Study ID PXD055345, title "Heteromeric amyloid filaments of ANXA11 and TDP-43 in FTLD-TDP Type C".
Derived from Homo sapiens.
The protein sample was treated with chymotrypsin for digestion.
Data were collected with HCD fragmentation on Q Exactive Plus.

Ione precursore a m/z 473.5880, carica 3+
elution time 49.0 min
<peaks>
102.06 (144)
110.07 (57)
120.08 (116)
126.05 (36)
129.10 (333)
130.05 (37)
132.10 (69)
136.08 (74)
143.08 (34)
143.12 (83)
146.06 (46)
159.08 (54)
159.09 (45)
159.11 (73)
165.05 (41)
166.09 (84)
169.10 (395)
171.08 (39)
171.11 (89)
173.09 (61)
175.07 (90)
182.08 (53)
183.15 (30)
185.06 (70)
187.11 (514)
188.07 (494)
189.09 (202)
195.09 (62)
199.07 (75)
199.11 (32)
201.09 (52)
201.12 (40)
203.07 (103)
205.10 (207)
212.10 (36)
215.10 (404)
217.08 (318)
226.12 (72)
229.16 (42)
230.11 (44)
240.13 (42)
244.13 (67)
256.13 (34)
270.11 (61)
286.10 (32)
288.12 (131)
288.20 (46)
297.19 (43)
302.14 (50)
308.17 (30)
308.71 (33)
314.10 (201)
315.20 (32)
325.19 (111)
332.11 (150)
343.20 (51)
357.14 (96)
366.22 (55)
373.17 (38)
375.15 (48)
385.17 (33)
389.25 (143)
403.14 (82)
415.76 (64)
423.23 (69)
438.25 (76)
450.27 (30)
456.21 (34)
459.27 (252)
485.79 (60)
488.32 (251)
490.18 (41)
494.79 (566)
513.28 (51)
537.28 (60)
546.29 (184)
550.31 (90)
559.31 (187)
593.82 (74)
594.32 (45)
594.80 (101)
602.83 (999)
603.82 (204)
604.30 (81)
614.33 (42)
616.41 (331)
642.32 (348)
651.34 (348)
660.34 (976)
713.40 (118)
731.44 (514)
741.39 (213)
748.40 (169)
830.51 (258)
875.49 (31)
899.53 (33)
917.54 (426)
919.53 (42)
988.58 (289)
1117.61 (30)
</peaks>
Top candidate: VDSEASVDKVTRL, 0.99
Modified residues: none
Formula: C59H103N17O23
Calculated monoisotopic mass: 1417.7413 Da
Error: +0.6 ppm
Bonds covered: 12 of 12
From protein: Delta-1-pyrroline-5-carboxylate synthase (ALDH18A1, P54886)
Location: 588-600
Species: Homo sapiens
Neutral mass: 1417.742 Da
Peaks accounted for:
- 132.10: y1+
- 288.20: y2+
- 389.25: y3+
- 488.32: y4+
- 616.41: y5+
- 308.71: y5++
- 731.44: y6+
- 366.22: y6++
- 830.51: y7+
- 415.76: y7++
- 917.54: y8+
- 459.27: y8++
- 988.58: y9+
- 494.79: y9++
- 1117.61: y10+
- 559.31: y10++
- 602.83: y11++
- 660.34: y12++
- 215.10: b2+
- 302.14: b3+
- 899.53: y8-H2O+
- 450.27: y8-H2O++
- 485.79: y9-H2O++
- 550.31: y10-H2O++
- 593.82: y11-H2O++
- 594.32: y11-NH3++
- 651.34: y12-H2O++
- 187.11: a2+
- 159.08: AS internal
- 173.09: EA-CO internal
- 175.07: DS-CO internal
- 185.06: DS-H2O internal
- 189.09: SE-CO internal
- 199.07: SE-H2O internal
- 201.09: EA internal
- 201.12: VT internal
- 203.07: DS internal
- 217.08: SE internal
- 244.13: DK internal
- 270.11: SEA-H2O internal
- 288.12: SEA internal
- 314.10: DSE-H2O internal
- 332.11: DSE internal
- 343.20: VDK internal
- 373.17: ASVD internal
- 375.15: SEAS internal
- 403.14: DSEA internal
- 102.06: Imm-E